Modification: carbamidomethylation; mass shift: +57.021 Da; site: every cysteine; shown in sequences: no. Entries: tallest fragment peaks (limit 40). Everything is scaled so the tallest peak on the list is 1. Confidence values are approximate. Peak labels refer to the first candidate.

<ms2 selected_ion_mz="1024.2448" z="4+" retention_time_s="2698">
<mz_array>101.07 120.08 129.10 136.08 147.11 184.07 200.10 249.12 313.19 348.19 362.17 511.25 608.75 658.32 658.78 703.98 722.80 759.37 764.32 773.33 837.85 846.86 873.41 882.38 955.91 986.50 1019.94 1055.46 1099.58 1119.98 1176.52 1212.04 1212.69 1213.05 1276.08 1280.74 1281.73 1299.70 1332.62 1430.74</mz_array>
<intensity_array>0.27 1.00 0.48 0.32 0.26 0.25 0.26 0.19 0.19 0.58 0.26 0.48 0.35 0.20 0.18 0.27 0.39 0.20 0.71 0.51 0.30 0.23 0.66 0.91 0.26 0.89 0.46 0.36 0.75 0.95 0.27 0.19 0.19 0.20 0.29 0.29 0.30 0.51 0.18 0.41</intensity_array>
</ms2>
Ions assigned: y1 +K 147.11, y3 +SN 348.19, y4 +Y 511.25, y5 +F 658.32, y6 +T 759.37, y7 +N 873.41, y8 +I 986.50, y9 +I 1099.58, y11 +SL 1299.70, y12 +M 1430.74, b10 2+ 608.75, b12 2+ +VE 722.80, b13 2+ +T 773.33, b14 2+ +F 846.86, b15 2+ +A 882.38, b16 2+ +F 955.91, b17 2+ +Q 1019.94, b18 2+ +A 1055.46, b18 3+ 703.98, b19 2+ +E 1119.98, b20 2+ +I 1176.52, b21 2+ +A 1212.04, b22 2+ +Q 1276.08, b23 2+ +L 1332.62, y1-H2O 129.10, b13-H2O 2+ 764.32, b14-H2O 2+ 837.85, int QA 200.10, int TF 249.12, int IAQ 313.19, immonium Q 101.07, immonium F 120.08, immonium Y 136.08
Proposed peptides: {"(carb)-PEEVHHGEEEVETFAFQAEIAQLMSLIINTFYSNK": "99%"}
PTMs: carbamylation on the N-terminus | Formula: C183H273N45O60S | Monoisotopic mass: 4092.9415 Da | Bond coverage: 22 of 34 | From protein: Heat shock protein HSP 90-beta (HSP90AB1, P08238) | Location: 2-36 | Species: Homo sapiens | Measured neutral mass: 4092.950 Da

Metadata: This sample is of Homo sapiens origin. Proteolysis was carried out with trypsin. Precursors were fragmented using HCD.